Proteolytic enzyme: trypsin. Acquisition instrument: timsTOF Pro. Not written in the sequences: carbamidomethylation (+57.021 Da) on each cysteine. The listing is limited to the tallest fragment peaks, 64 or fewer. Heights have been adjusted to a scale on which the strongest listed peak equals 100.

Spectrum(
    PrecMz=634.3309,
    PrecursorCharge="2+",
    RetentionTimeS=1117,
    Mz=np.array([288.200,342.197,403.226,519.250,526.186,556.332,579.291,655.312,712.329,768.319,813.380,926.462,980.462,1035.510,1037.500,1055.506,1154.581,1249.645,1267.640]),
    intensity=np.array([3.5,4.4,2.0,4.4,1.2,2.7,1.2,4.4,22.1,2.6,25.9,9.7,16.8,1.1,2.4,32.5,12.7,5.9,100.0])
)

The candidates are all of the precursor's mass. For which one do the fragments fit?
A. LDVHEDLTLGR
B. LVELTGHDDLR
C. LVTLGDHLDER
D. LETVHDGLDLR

Answer B: LVELTGHDDLR. Looking at matched b and y ions, we get 1 for A, 11 for B, 2 for C and 4 for D.

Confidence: 99%
Interpreted peaks: y2 at 288.200; y3 at 403.226; y5 at 655.312; y6 at 712.329; y7 at 813.380; y8 at 926.462; y9 at 1055.506; y10 at 1154.581; b3 at 342.197; b5 at 556.332; b9 at 980.462; y9-H2O at 1037.500; y9-H2O^2 at 519.250